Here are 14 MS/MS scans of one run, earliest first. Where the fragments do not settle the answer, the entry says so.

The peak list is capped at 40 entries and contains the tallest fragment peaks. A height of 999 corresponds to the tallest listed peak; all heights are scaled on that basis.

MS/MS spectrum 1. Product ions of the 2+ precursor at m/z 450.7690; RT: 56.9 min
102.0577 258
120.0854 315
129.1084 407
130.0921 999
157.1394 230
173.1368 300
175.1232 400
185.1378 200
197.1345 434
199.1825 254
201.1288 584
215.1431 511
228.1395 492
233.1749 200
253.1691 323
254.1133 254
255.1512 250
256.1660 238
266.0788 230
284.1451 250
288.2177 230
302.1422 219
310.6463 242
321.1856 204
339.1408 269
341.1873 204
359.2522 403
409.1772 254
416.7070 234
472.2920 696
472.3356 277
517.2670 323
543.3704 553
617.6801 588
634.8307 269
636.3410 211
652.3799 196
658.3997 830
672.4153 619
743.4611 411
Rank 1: ELDAIALR
Estimated probability: 95%
Could also be: nothing close
Calculated monoisotopic mass: 899.5076 Da; Precursor error: +17.5 ppm
What each peak is: 102.0577 a1; 175.1232 y1; 215.1431 a2; 288.2177 y2; 321.1856 y6-NH3++; 359.2522 y3; 472.3356 y4; 543.3704 y5; 658.3997 y6

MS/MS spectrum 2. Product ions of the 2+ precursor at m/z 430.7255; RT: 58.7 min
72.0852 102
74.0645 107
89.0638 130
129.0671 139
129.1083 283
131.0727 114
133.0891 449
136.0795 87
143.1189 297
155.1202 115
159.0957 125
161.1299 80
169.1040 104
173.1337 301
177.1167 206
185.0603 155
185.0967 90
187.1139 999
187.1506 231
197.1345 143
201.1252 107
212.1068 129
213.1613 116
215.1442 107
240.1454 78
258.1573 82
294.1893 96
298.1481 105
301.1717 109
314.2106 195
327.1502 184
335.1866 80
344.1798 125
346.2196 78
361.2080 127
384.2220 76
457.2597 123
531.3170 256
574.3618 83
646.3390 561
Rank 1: DVDGLWR
Estimated probability: 85%
Could also be: nothing close
Calculated monoisotopic mass: 859.4188 Da; Precursor error: +20.5 ppm
What each peak is: 187.1139 a2; 344.1798 y2-NH3; 361.2080 y2; 457.2597 y3-NH3; 531.3170 y4; 646.3390 y5

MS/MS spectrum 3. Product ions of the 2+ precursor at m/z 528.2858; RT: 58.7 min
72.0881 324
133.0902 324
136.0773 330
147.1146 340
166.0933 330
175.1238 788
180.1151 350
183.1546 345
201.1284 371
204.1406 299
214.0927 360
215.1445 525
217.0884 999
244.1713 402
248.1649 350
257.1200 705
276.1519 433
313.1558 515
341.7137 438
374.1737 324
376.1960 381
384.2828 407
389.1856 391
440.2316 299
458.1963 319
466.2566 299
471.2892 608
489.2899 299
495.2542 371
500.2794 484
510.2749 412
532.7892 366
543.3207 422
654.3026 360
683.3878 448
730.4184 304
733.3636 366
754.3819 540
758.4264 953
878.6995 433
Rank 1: no peptide assigned

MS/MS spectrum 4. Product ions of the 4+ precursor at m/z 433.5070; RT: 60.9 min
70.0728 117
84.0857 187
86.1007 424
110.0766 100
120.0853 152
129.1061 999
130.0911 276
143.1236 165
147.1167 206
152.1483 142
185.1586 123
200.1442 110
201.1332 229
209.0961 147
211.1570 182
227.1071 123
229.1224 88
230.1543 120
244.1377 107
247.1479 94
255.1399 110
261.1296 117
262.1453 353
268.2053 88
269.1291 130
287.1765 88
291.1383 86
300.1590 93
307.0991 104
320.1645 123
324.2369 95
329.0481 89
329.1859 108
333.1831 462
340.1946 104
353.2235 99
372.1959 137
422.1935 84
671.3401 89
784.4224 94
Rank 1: KEGGIGEIKYPLIADK
Estimated probability: 90%
Could also be: nothing close
Calculated monoisotopic mass: 1729.9614 Da; Precursor error: +21.6 ppm
What each peak is: 86.1007 immonium L/I; 129.1061 y1-H2O; 130.0911 y1-NH3; 147.1167 y1; 230.1543 a2; 244.1377 y2-H2O; 262.1453 y2; 287.1765 a3; 300.1590 int. IGE; 324.2369 int. PLI; 333.1831 y3; 372.1959 b4; 671.3401 b7; 784.4224 b8

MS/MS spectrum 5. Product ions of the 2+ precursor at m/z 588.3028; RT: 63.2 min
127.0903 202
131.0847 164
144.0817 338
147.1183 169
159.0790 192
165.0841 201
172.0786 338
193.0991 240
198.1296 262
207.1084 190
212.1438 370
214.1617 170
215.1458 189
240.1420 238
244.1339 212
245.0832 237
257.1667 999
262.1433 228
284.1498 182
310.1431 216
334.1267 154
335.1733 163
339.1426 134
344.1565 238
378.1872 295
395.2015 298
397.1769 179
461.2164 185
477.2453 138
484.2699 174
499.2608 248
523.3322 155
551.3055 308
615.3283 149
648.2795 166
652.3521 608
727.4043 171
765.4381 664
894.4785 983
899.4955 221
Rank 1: SADEVDALLDK
Estimated probability: 75%
Could also be: nothing close
What each peak is: 131.0847 a2; 147.1183 y1; 159.0790 b2; 244.1339 y2-H2O; 262.1433 y2

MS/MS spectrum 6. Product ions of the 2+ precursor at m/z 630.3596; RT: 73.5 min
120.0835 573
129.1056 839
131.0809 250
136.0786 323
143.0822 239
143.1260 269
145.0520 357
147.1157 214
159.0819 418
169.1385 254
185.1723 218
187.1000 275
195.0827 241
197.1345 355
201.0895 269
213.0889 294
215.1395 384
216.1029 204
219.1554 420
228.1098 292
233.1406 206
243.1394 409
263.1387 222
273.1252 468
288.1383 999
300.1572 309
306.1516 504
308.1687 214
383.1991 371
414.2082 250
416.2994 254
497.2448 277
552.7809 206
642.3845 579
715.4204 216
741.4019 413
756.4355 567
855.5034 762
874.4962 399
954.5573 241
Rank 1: GTFVVNPEGVIK
Estimated probability: 95%
Could also be: nothing close
Calculated monoisotopic mass: 1258.6921 Da; Precursor error: +9.9 ppm
What each peak is: 120.0835 immonium F; 129.1056 y1-H2O; 131.0809 a2; 147.1157 y1; 159.0819 b2; 288.1383 b3-H2O; 306.1516 b3; 383.1991 int. PEGV; 416.2994 y4; 642.3845 y6; 756.4355 y7; 855.5034 y8; 954.5573 y9

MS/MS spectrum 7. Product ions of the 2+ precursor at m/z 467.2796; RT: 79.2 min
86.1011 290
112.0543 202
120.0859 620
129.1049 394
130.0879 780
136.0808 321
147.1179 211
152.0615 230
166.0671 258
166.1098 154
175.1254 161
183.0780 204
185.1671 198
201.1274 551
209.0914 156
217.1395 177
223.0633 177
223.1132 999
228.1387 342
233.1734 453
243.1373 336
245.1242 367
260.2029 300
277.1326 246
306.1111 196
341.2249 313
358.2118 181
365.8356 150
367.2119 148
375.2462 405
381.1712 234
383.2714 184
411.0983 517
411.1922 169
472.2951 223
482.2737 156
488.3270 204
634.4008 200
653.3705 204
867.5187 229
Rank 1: EGLNLFLK
Estimated probability: 85%
Could also be: nothing close
Calculated monoisotopic mass: 932.5331 Da; Precursor error: +12.3 ppm
What each peak is: 129.1049 y1-H2O; 130.0879 y1-NH3; 147.1179 y1; 260.2029 y2; 634.4008 y5

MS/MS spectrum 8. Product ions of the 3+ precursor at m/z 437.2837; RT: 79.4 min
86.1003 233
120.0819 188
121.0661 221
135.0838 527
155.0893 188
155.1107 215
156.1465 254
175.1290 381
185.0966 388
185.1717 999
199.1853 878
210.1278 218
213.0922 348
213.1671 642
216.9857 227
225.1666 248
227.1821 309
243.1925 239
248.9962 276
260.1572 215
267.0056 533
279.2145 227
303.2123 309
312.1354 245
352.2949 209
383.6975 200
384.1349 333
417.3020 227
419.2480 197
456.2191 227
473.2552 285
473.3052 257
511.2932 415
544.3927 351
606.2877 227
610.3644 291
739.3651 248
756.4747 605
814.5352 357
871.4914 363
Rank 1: LVLLDPDKLGVK
Estimated probability: 80%
Could also be: nothing close
What each peak is: 86.1003 immonium L/I; 185.1717 a2; 213.1671 b2; 303.2123 y3; 456.2191 int. DPDK; 511.2932 int. PDKLG; 544.3927 y5; 610.3644 int. PDKLGV; 756.4747 y7; 871.4914 y8

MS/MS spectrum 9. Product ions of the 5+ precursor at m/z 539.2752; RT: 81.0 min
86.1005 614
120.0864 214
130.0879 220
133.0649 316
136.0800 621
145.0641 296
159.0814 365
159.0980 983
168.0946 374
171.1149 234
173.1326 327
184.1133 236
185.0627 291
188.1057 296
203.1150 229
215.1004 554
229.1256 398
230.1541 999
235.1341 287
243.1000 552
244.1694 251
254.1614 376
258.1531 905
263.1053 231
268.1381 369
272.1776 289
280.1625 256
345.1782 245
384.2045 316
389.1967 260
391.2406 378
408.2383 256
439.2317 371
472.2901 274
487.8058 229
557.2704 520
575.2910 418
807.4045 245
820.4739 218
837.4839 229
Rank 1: no peptide assigned

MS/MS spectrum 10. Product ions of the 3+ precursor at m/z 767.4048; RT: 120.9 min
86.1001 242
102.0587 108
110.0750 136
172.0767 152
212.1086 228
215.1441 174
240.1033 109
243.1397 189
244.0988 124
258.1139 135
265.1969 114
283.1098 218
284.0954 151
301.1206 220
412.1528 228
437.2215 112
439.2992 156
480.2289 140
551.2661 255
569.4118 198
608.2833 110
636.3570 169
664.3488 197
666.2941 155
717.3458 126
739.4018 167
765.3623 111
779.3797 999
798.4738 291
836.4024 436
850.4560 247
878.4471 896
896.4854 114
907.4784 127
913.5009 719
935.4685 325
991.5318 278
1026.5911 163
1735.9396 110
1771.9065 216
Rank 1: TLSYVPRELEVHLPM[Oxidation]EDQK
Estimated probability: 55%
Could also be: EASIEALAKIGNSKSQSYFEK - 15%
What each peak is (best match): 215.1441 b2; 666.2941 y5

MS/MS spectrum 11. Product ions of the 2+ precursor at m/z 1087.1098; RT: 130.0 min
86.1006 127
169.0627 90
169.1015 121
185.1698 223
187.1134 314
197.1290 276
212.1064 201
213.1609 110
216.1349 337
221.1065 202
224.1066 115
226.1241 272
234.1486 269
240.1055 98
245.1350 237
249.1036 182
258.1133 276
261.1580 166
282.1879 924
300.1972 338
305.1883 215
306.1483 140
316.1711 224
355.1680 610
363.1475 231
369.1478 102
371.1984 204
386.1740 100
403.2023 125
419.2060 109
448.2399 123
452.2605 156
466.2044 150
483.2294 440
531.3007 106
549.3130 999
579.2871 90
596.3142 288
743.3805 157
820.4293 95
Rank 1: VSLVPQEQLFVLDGVPFASK
Estimated probability: 90%
Could also be: nothing close
Calculated monoisotopic mass: 2172.1831 Da; Precursor error: +10.1 ppm
What each peak is: 86.1006 immonium L/I; 169.1015 b2-H2O; 185.1698 int. LV-CO; 187.1134 b2; 197.1290 int. VP; 213.1609 int. LV; 216.1349 y2-H2O; 226.1241 int. PQ; 234.1486 y2; 240.1055 int. QE-H2O; 245.1350 int. PF; 258.1133 int. QE; 282.1879 b3-H2O; 300.1972 b3; 305.1883 y3; 306.1483 int. FAS; 316.1711 int. PFA; 355.1680 int. PQE; 371.1984 int. EQL; 386.1740 int. QEQ; 403.2023 int. PFAS; 452.2605 y4; 483.2294 int. PQEQ; 531.3007 y5-H2O; 549.3130 y5; 596.3142 int. PQEQL; 743.3805 int. PQEQLF; 820.4293 y8

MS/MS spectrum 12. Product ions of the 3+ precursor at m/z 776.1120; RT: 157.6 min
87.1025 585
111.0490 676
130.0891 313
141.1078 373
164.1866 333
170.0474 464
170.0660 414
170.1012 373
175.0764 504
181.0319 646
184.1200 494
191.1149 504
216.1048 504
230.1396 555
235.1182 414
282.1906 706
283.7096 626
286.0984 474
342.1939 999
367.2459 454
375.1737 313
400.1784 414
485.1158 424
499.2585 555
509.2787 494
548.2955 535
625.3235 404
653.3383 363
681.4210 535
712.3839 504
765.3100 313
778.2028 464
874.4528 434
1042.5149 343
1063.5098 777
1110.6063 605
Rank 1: unassigned

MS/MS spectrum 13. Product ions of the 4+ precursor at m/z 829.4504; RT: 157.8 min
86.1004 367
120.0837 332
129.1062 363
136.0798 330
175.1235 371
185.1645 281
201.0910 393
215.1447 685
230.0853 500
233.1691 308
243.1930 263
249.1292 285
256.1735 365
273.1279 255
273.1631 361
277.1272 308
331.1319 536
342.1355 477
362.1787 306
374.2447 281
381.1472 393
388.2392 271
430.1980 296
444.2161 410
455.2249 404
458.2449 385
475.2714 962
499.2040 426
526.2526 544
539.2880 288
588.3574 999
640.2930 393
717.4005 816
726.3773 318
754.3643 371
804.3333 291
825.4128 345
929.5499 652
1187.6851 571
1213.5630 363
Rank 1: LGEPDEIASTAEFIITNDLVTGVVLEISGGVR
Estimated probability: 90%
Could also be: nothing close
Calculated monoisotopic mass: 3313.7293 Da; Precursor error: +13.0 ppm
What each peak is: 86.1004 immonium L/I; 120.0837 immonium F; 175.1235 y1; 256.1735 int. GVV; 331.1319 int. TND; 342.1355 int. EPD; 374.2447 int. FII; 388.2392 y4; 444.2161 int. ITND; 455.2249 int. PDEI; 458.2449 y5-NH3; 475.2714 y5; 526.2526 int. PDEIA; 588.3574 y6; 717.4005 y7; 726.3773 a7; 754.3643 b7; 825.4128 b8; 929.5499 y9; 1213.5630 b12

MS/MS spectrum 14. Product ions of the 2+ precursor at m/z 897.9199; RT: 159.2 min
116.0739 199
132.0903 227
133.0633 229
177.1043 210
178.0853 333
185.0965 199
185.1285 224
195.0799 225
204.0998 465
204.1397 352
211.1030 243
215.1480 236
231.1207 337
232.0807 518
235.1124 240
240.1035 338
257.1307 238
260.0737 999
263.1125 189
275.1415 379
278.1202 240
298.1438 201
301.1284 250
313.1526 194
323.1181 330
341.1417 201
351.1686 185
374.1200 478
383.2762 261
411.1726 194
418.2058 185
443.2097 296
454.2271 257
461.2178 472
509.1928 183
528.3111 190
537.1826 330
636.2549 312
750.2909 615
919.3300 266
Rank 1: unknown

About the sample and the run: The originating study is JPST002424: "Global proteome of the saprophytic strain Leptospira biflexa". The study catalogues the global proteome of the saprophytic spirochete Leptospira biflexa serovar Patoc strain Patoc 1 (Paris). It compares the proteome with that of pathogenic Leptospira interrogans by orthology analysis. The runs are gel sections of SDS-PAGE lanes of L. biflexa protein samples. Leptospira biflexa cell proteins separated by SDS-PAGE; lanes cut into sections, in-gel digested, analysed by LC-MS/MS on a Q Exactive. Enzyme used for proteolysis: trypsin. Mass spectrometer used: Q Exactive.